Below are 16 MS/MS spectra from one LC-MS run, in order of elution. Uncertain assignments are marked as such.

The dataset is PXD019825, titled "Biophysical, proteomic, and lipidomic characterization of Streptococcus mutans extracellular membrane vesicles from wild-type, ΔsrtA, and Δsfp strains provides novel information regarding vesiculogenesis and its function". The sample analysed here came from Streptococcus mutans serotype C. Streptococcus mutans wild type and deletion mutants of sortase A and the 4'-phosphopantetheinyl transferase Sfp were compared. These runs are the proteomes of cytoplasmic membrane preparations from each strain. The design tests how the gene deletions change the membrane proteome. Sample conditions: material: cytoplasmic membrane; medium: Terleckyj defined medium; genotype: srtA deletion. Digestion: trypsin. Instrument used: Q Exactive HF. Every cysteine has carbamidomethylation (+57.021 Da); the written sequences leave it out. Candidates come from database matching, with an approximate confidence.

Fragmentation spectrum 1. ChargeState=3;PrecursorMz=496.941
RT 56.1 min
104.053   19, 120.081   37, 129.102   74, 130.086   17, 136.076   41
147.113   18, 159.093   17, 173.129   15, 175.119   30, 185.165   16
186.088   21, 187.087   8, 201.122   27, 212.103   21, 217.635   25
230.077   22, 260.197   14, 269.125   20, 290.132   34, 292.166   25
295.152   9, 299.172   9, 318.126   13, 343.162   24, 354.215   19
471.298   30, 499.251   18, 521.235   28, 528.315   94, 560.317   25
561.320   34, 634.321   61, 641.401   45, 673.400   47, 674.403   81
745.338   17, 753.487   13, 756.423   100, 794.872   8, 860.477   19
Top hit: YKNN(+0.98)IVDLGPNLK
Certainty: tentative, 60%
Alternative assignments: YKN(+0.98)NIVDLGPNLK (tentative, 40%)
The doubt is over which residue is modified.
Organism: Streptococcus mutans
Annotated peaks (first sequence):
ion	m/z
y1 +K	147.113
y2 +L	260.197
y4 +PN	471.298
y5 +G	528.315
y6 +L	641.401
y7 +D	756.423
b2 +YK	292.166
b4 +NN(+0.98)	521.235
b5 +I	634.321
y1-H2O	129.102
y1-NH3	130.086
int. GPN	269.125
int. NN(+0.98)I	343.162
immonium Y	136.076

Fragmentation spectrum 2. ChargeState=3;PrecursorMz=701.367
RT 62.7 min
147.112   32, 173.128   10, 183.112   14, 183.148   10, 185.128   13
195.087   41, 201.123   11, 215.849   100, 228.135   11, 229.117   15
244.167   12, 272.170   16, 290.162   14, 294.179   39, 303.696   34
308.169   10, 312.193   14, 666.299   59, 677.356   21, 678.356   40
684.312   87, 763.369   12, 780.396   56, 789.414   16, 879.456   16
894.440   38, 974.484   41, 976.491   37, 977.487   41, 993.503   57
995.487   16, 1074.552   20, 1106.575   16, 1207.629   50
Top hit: HGLTMGSPITLNVTNRDFK as its M+1 isotope
Certainty: firm, 99%
Mods: none
Share of listed intensity explained: 66%
Organism: Streptococcus mutans
Annotated peaks:
ion	m/z
y1 +K	147.112
y2 +F	294.179
y6	780.396
y7 +V	879.456
y8 +N	993.503
y9 +L	1106.575
y10 +T	1207.629
b2 +HG	195.087
b3 +L	308.169
b7	684.312
b9 +PI	894.440
b10 +T	995.487
y6-NH3	763.369
y8-NH3	976.491
b3-H2O	290.162
b7-H2O	666.299
b10-H2O	977.487
int. VT-CO	173.128
int. VT-H2O	183.112
int. VT	201.123
int. LN	228.135

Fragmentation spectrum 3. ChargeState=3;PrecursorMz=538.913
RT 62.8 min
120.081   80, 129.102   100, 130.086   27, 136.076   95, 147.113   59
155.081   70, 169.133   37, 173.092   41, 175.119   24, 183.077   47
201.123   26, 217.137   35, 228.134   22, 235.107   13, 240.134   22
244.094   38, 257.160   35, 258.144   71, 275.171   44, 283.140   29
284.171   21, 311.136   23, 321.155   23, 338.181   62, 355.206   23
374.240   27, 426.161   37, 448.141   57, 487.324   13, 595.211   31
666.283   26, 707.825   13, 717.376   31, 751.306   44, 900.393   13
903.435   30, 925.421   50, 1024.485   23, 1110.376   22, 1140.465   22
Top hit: EAGADFVGEDDLVQK, carrying a sodium ion in place of a proton (+21.982 Da) at an undetermined site
Certainty: good, 90%
Organism: Streptococcus mutans
Annotated peaks:
ion	m/z
y1 +K	147.113
y2 +Q	275.171
y3 +V	374.240
y4 +L	487.324
y6 +DD	717.376
y8 +GE(+21.98)	925.421
y9 +V	1024.485
y13++	707.825
y1-H2O	129.102
y1-NH3	130.086
y2-H2O	257.160
y2-NH3	258.144
b2-H2O	183.077
b4-H2O	311.136
b5-H2O	426.161
a2	173.092
int. GAD	244.094
immonium F	120.081

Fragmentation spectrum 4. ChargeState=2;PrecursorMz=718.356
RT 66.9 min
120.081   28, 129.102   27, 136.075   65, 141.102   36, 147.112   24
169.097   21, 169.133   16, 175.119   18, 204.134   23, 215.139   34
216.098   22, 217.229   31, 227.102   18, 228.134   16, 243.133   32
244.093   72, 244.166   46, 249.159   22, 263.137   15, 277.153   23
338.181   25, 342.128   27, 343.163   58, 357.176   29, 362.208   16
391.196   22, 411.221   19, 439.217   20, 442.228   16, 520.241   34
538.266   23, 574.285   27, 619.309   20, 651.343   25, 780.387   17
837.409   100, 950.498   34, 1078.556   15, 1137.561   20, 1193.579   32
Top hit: IEDQLGEVAE(+14.02)YR
Certainty: tentative, 45%
Alternative assignments: IEDQLGE(+14.02)VAEYR (speculative, 25%)
The doubt is over which residue is modified.
Annotated peaks (first sequence):
ion	m/z
y1 +R	175.119
y2 +Y	338.181
y5 +VAE(+14.02)	651.343
y6 +E	780.387
y7 +G	837.409
y8 +L	950.498
y9 +Q	1078.556
y10 +D	1193.579
b2 +IE	243.133
a2	215.139
int. DQL	357.176
immonium Y	136.075

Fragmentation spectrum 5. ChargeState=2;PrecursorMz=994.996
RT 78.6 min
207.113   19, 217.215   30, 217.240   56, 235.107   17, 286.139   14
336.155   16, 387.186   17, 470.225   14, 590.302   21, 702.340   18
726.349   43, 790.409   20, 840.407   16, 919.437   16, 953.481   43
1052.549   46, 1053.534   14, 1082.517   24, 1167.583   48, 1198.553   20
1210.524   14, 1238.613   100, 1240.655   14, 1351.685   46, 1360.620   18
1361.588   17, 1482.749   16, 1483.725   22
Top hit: TTTTTMIADVLNHAGQSAR as its M+1 isotope
Certainty: good, 90%
Mods: none
Share of listed intensity explained: 51%
Organism: Streptococcus mutans
Annotated peaks:
ion	m/z
y7	726.349
y8 +N	840.407
y9 +L	953.481
y10 +V	1052.549
y11 +D	1167.583
y12 +A	1238.613
y13 +I	1351.685
y14 +M	1482.749
b3-H2O	286.139
b4-H2O	387.186

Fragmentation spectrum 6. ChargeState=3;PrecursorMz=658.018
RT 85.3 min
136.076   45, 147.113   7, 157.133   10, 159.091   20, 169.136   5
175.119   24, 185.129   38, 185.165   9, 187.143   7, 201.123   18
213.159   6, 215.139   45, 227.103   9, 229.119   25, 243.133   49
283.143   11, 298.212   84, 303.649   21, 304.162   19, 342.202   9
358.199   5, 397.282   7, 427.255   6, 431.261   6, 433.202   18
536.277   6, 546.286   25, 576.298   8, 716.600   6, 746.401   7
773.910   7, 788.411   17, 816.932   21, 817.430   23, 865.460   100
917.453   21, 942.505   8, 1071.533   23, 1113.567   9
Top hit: none found

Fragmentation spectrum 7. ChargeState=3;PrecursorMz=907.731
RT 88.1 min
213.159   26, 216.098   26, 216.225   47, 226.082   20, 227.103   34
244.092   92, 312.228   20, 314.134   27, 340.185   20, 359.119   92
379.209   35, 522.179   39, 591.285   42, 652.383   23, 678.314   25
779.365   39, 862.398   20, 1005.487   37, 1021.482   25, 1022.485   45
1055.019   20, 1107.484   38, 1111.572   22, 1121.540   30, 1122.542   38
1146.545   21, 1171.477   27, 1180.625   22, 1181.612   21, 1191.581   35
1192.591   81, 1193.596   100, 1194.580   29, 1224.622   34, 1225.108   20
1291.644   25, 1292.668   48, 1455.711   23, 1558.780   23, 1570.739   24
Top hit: MGTDISCNLGSTNVVNM(+15.99)MTSPDFGR as its M+1 isotope
Certainty: speculative, 30%
Alternative assignments: MGTDISCNLGSTNVVNMM(+15.99)TSPDFGR as its M+1 isotope (speculative, 25%)
The doubt is over which residue is modified.
Annotated peaks (first sequence):
ion	m/z
y3 +FGR	379.209
y5 +PD	591.285
y6 +S	678.314
y7 +T	779.365
y10 +NM(+15.99)M	1171.477
y10-CH4SO	1107.484

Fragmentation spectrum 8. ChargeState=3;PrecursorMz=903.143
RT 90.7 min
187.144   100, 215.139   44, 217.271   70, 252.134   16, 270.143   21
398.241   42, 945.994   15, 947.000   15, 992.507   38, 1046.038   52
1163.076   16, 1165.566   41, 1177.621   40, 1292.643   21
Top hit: ALPTAYSIASAQQLN(+0.98)GKELSFNNIR
Certainty: good, 90%
Mods: deamidation on N15
Share of listed intensity explained: 41%
Organism: Streptococcus mutans
Annotated peaks:
ion	m/z
y8	992.507
y10 +GK	1177.621
y11 +N(+0.98)	1292.643
y17++	945.994
y19++ +SI	1046.038
y21++ +AY	1163.076
int. PTA-H2O	252.134
int. PTA	270.143

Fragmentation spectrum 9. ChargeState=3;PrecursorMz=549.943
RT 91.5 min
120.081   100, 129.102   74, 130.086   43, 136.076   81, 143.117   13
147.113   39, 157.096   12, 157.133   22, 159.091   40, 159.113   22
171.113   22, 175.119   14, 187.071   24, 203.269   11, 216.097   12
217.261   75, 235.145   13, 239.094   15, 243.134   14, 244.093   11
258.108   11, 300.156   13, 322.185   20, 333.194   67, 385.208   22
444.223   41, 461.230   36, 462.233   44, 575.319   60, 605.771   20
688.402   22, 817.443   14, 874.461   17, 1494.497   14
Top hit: LGVDMQEGEIIEWK as its M+1 isotope
Certainty: firm, 99%
Mods: none
Share of listed intensity explained: 56%
Annotated peaks:
ion	m/z
y1 +K	147.113
y2 +W	333.194
y3 +E	462.233
y4 +I	575.319
y5 +I	688.402
y6 +E	817.443
y7 +G	874.461
b2 +LG	171.113
b4 +VD	385.208
y1-H2O	129.102
y1-NH3	130.086
y3-H2O	444.223
a2	143.117
int. GV	157.096
int. EG	187.071
int. EI	243.134
int. QE	258.108
int. GEI	300.156
immonium W	159.091

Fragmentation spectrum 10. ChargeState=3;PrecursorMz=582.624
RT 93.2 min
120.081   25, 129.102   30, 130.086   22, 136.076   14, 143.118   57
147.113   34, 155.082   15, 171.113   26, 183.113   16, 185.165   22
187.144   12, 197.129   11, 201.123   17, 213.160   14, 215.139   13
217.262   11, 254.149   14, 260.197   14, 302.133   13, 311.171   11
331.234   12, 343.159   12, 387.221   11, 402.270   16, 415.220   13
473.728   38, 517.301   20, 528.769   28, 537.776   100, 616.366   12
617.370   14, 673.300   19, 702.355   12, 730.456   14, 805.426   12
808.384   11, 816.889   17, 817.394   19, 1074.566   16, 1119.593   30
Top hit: no peptide assigned

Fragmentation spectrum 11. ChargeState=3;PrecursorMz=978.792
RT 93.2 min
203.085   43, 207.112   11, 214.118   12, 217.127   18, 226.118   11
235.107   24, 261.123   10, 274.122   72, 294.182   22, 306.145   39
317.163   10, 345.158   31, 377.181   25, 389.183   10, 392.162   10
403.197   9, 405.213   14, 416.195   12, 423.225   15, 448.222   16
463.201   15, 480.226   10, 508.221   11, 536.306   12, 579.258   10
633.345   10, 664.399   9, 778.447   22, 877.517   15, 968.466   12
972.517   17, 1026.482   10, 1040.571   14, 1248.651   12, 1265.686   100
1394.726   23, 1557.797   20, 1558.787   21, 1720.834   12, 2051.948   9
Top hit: MAAAYAAFSN(+0.98)GGTYYEPQYVNKIEFK
Certainty: good, 90%
Mods: deamidation on N10
Share of listed intensity explained: 84%
Organism: Streptococcus mutans
Annotated peaks:
ion	m/z
y2 +FK	294.182
y3 +E	423.225
y4 +I	536.306
y5 +K	664.399
y6 +N	778.447
y7 +V	877.517
y8 +Y	1040.571
y10 +PQ	1265.686
y10++	633.345
y11 +E	1394.726
y12 +Y	1557.797
y13 +Y	1720.834
y16++ +GGT	968.466
b2 +MA	203.085
b3 +A	274.122
b4 +A	345.158
b5 +Y	508.221
b6 +A	579.258
y3-H2O	405.213
y10-NH3	1248.651
a4	317.163
a5	480.226
int. AY-CO	207.112
int. VN	214.118
int. PQ	226.118
int. AY	235.107
int. AAY	306.145
int. YVN	377.181
int. PQY	389.183
y12 iso1	1558.787

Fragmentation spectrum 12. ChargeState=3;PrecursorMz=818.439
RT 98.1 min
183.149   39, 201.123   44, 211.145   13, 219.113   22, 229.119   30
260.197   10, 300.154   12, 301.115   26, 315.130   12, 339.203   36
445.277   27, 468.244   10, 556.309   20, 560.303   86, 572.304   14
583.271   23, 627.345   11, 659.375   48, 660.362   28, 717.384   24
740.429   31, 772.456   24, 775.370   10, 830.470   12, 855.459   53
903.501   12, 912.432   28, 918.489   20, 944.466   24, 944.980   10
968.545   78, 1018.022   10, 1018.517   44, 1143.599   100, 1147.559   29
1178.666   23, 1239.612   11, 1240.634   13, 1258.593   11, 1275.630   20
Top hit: KANEIAIDLPIQEDMLVN(+0.98)GQIK
Certainty: firm, 99%
Mods: deamidation on N18
Share of listed intensity explained: 70%
Organism: Streptococcus mutans
Annotated peaks:
ion	m/z
y2 +IK	260.197
y4 +GQ	445.277
y5 +N(+0.98)	560.303
y6 +V	659.375
y7 +L	772.456
y8 +M	903.501
y9 +D	1018.517
y10 +E	1147.559
y11 +Q	1275.630
b5	556.309
b6 +A	627.345
b7 +I	740.429
b8 +D	855.459
b9 +L	968.545
b11 +PI	1178.666
y11-NH3	1258.593
int. LP-CO	183.149
int. ID-CO	201.123
int. LP	211.145
int. ID	229.119
int. AID	300.154
int. N(+0.98)GQ	301.115
int. ANE	315.130
int. PIQ	339.203
int. PIQE	468.244
int. PIQED	583.271

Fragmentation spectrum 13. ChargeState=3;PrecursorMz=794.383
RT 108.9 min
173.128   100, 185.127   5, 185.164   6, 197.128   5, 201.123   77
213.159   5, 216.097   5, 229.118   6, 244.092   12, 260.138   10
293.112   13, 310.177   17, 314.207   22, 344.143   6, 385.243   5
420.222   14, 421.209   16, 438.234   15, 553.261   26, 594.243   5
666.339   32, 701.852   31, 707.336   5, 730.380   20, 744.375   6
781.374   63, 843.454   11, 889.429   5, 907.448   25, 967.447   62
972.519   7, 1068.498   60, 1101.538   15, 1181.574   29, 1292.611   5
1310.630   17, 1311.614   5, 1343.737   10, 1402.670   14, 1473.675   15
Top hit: TVLAGSTNYYELTWDLDQYK as its M+1 isotope
Certainty: firm, 99%
Mods: none
Share of listed intensity explained: 83%
Annotated peaks:
ion	m/z
y2 +YK	310.177
y3 +Q	438.234
y4 +D	553.261
y5 +L	666.339
y6 +D	781.374
y7 +W	967.447
y8 +T	1068.498
y9 +L	1181.574
y10 +E	1310.630
y11 +Y	1473.675
b2 +TV	201.123
b3 +L	314.207
b4 +A	385.243
b8	744.375
b9 +Y	907.448
y3-H2O	420.222
y3-NH3	421.209
y10-H2O	1292.611
b9-H2O	889.429
a2	173.128
int. LA	185.127
int. VL-CO	185.164
int. VL	213.159
int. TN	216.097
int. DL	229.118
int. DQ	244.092
int. YE	293.112
int. DLD	344.143

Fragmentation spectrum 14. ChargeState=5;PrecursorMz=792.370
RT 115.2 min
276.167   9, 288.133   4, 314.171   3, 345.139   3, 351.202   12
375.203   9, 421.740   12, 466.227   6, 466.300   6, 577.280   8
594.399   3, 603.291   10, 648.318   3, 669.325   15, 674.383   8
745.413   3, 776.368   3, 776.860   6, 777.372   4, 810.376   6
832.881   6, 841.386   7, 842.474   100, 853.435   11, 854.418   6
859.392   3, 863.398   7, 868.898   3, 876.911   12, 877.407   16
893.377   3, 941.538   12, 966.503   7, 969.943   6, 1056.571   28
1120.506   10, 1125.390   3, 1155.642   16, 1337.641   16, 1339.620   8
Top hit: ATGMQ(+0.98)DEDFEKPIVGVISTWAENTPCNIHLHDFGK
Certainty: tentative, 55%
Alternative assignments: ATGMQDEDFEKPIVGVISTWAENTPCNIHLHDFGK as its M+1 isotope (speculative, 20%)
The 1 Da shift has two readings: isotope or deamidation.
Annotated peaks (first sequence):
ion	m/z
y3 +FGK	351.202
y4 +D	466.227
y5 +H	603.291
y7 +HL	853.435
y8 +I	966.503
y11 +PCN	1337.641
y11++	669.325
y13++ +NT	776.860
y14++ +E	841.386
y15++ +A	876.911
y16++ +W	969.943
b10	1125.390
b15++	810.376
y14-NH3++	832.881
int. ENT	345.139
int. PIVGV	466.300
y15++ iso1	877.407

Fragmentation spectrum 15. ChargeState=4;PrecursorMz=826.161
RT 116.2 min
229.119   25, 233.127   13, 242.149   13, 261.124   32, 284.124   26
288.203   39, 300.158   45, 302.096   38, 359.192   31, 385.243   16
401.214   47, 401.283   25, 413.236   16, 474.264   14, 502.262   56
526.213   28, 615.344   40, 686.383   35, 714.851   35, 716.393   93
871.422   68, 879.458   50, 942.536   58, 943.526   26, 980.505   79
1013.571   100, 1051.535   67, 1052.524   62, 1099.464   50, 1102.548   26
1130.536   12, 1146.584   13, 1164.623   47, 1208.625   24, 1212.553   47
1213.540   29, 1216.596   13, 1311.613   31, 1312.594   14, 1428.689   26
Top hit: not identified

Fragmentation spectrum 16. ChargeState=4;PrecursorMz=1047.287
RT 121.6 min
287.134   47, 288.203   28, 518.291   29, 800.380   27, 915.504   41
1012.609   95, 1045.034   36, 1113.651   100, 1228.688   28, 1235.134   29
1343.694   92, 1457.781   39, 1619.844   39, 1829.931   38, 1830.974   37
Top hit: TGQLTEQDWQNITLAQGTLADAPIYIDDTPGIKVTEIR as its M+1 isotope
Certainty: tentative, 40%
Alternative assignments: TGQLTEQDWQN(+0.98)ITLAQGTLADAPIYIDDTPGIKVTEIR (speculative, 10%)
The 1 Da shift has two readings: isotope or deamidation.
Annotated peaks (first sequence):
ion	m/z
y2 +IR	288.203
y4 +TE	518.291
y9	1012.609
y10 +T	1113.651
y11 +D	1228.688
y12 +D	1343.694
y14 +YI	1619.844
y16++ +PI	915.504
b3 +TGQ	287.134
y23-NH3++	1235.134